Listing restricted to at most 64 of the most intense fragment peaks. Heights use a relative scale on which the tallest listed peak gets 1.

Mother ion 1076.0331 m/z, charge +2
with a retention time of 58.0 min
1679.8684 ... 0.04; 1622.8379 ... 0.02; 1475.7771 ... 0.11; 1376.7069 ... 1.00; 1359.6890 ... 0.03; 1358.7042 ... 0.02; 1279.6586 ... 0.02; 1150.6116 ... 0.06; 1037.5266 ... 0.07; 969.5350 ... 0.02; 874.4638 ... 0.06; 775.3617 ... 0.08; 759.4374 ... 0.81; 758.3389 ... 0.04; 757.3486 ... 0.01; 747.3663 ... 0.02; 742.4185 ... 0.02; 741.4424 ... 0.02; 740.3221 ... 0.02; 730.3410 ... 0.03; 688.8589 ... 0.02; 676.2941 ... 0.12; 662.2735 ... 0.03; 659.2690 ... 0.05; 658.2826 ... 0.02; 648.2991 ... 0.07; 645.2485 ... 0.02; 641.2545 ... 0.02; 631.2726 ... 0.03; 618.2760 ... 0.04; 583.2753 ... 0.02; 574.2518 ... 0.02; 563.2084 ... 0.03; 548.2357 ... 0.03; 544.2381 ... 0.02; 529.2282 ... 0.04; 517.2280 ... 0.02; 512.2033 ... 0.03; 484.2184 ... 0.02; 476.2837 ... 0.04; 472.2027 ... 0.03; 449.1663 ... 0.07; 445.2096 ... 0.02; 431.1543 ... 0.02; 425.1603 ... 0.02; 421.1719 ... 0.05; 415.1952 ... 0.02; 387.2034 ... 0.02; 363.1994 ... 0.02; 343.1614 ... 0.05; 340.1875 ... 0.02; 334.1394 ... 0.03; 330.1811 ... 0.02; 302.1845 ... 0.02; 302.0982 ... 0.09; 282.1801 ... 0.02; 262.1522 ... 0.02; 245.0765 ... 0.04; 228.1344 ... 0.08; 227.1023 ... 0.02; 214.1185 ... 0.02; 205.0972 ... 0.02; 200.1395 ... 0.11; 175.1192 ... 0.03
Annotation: 175.1192 = y1, 200.1395 = a2, 205.0972 = internal GF, 227.1023 = internal PE, 228.1344 = b2, 245.0765 = internal DE, 262.1522 = y2, 302.0982 = internal DEG, 334.1394 = internal EGF, 340.1875 = internal PEL, 343.1614 = b3, 363.1994 = y3, 449.1663 = internal DEGF, 472.2027 = b4, 476.2837 = y4, 512.2033 = b5-NH3, 529.2282 = b5, 618.2760 = internal PELYD, 648.2991 = a6, 658.2826 = b6-H2O, 659.2690 = b6-NH3, 676.2941 = b6, 688.8589 = y12^2+, 747.3663 = a7, 757.3486 = b7-H2O, 758.3389 = b7-NH3, 759.4374 = y7, 775.3617 = b7, 874.4638 = y8, 1037.5266 = y9, 1150.6116 = y10, 1279.6586 = y11, 1358.7042 = y12-H2O, 1359.6890 = y12-NH3, 1376.7069 = y12, 1475.7771 = y13, 1622.8379 = y14, 1679.8684 = y15
Assignment: NIDEGFVPELYDPSVLTSR - almost certain
Molecular formula: C96H147N23O33; Monoisotopic mass: 2150.0532 Da; Precursor error: -0.7 ppm; Intensity explained: 86%; Bond coverage: 15 of 18; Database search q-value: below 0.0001; From protein: O-phosphoserine sulfhydrylase (cysM, Q0RQL8); Protein positions: 213-231; Species: Frankia alni

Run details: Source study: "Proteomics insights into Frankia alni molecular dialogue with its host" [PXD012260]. Material from Frankia alni ACN14a was analysed. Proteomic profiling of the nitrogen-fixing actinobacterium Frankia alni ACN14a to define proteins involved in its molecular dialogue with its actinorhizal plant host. Protein digestion was performed with trypsin. Note that the instrument was Q Exactive.